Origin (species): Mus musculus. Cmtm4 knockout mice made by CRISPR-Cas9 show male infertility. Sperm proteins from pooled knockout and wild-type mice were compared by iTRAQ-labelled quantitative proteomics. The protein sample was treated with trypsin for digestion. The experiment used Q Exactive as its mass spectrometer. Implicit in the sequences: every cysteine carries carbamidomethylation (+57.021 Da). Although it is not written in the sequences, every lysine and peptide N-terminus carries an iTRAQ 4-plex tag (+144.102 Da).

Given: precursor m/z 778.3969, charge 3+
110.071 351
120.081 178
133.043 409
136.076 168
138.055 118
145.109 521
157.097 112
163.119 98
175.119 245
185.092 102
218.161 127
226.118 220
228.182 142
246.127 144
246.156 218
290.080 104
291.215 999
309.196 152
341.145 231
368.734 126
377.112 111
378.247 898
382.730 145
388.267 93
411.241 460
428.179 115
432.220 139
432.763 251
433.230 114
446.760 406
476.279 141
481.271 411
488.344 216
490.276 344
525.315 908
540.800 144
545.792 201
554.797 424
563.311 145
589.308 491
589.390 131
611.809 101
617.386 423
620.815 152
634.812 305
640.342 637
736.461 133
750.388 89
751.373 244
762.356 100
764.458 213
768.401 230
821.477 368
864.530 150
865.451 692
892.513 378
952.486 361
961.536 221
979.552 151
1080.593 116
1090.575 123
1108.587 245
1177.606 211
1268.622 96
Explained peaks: [(291.22, "y1"), (378.25, "y2"), (525.32, "y3"), (640.34, "y4"), (768.40, "y5"), (865.45, "y6"), (433.23, "y6++"), (952.49, "y7"), (488.34, "b2"), (617.39, "b3"), (309.20, "b3++"), (764.46, "b4"), (382.73, "b4++"), (821.48, "b5"), (411.24, "b5++"), (892.51, "b6"), (446.76, "b6++"), (979.55, "b7"), (490.28, "b7++"), (1108.59, "b8"), (554.80, "b8++"), (1268.62, "b9"), (634.81, "b9++"), (750.39, "y5-H2O"), (751.37, "y5-NH3"), (961.54, "b7-H2O"), (481.27, "b7-H2O++"), (1090.58, "b8-H2O"), (545.79, "b8-H2O++"), (589.39, "a3"), (736.46, "a4"), (1080.59, "a8"), (157.10, "int(SP-CO)"), (185.09, "int(SP)"), (226.12, "int(PQ)"), (290.08, "int(EC)"), (341.15, "int(PQD)"), (377.11, "int(SEC)"), (428.18, "int(SPQD)"), (120.08, "F immonium"), (133.04, "C(cam) immonium"), (145.11, "intact tag")]
Call: AKEFGASECISPQDFSK
Assignment confidence: secure
Next best: none in contention
Modified residues: only the fixed ones
Theoretical neutral mass: 2332.1735 Da
Matched intensity: 77%
Cleavages seen: 15 of 16
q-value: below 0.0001
Protein match: Alcohol dehydrogenase class-3 (Adh5, P28474)
Protein positions: 232-248
Species: Mus musculus
Neutral mass: 2332.169 Da
Order taken from the database: A1-K2